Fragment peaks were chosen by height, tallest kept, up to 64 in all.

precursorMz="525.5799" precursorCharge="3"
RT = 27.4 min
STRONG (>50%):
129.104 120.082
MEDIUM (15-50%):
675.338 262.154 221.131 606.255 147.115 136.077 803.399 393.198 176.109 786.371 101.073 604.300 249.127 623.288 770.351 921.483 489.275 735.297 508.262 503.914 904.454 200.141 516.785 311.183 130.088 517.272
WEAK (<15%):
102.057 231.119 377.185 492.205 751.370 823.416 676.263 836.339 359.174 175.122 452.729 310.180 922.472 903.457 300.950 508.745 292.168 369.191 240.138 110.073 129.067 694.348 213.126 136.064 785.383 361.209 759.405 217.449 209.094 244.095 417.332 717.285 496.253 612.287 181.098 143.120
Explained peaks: 175.122 (y1 +R) | 262.154 (y2 +S) | 377.185 (y3 +D) | 492.205 (y4 +D) | 606.255 (y5 +N) | 735.297 (y6 +E) | 836.339 (y7 +T) | 292.168 (b2 +YK) | 359.174 (y3-H2O) | 717.285 (y6-H2O) | 823.416 (b7-NH3) | 101.073 (immonium Q) | 102.057 (immonium E) | 120.082 (immonium F) | 136.077 (immonium Y)
Assignment: YKQFATTENDDSR
ID confidence: confident
Alternatives: none
Modified residues: none | Chemical formula: C66H99N19O26 | Calculated monoisotopic mass: 1573.7009 Da | Mass error: +10.8 ppm | Explained intensity: 29% | Backbone bonds with an ion: 8 of 12 | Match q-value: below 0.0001 | Protein: ATP-dependent helicase/nuclease subunit A (addA, A0ABS7V3R5) | Protein positions: 452-464 | Stretches of unproven order: Y1-K2, Q3-T6
Probably co-isolated: FTQADGAVDK [z=2] - 147.115 (y1) | 249.127 (b2) | 361.209 (y3) | 489.275 (y5) | 604.300 (y6) | 675.338 (y7) | 803.399 (y8)

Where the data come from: Sample conditions: material: bacterial cells; medium: meat simulation medium; time: exponential growth phase. The peptides come from proteins digested with trypsin. The spectra come from Q Exactive HF-X, and fragmentation was by HCD.